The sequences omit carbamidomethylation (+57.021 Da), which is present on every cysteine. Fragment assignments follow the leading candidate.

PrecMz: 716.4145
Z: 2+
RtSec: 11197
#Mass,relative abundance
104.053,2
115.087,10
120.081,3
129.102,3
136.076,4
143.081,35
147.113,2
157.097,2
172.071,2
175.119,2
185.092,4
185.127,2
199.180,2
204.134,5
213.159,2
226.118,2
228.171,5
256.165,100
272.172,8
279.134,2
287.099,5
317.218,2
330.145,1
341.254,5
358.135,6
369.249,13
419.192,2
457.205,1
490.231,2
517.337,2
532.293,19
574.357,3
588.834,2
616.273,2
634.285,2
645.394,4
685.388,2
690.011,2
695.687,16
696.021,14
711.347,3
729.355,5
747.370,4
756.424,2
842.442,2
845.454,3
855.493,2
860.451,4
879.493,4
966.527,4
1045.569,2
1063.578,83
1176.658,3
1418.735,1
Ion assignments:
y1 +K	147.113
y2 +G	204.134
y3 +I	317.218
y5 +SI	517.337
y6 +G	574.357
y7 +A	645.394
y9 +YA	879.493
y10 +S	966.527
y11 +P	1063.578
y11²⁺	532.293
y12 +I	1176.658
y12²⁺	588.834
b1 +[Carbamyl]-V	143.081
b2 +L	256.165
b3 +I	369.249
y1-H2O	129.102
y11-H2O	1045.569
a1	115.087
a2	228.171
a3	341.254
internal PS-CO	157.097
internal PS	185.092
internal PSYA	419.192
internal PSYAA	490.231
immonium Y	136.076
Match: [Carbamyl]-VLIPSYAAGSIIGK [0.99]
PTMs: carbamylation on the N-terminus | Formula: C66H110N16O19 | Theoretical neutral mass: 1430.8133 Da | Precursor error: +0.8 ppm | Explained intensity: 76% | Bond coverage: 11 of 13 | Observed mass: 1430.814 Da

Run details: Material from Homo sapiens was analysed. Conditions of this sample: material: cells; strain: 143B.TK- and its rho0 derivative (mixed); method: SILAC labelling, Q Exactive; silac mix: rho0 cells versus parental 143B.TK- cells. Digestion: trypsin. Method used for fragmentation: HCD.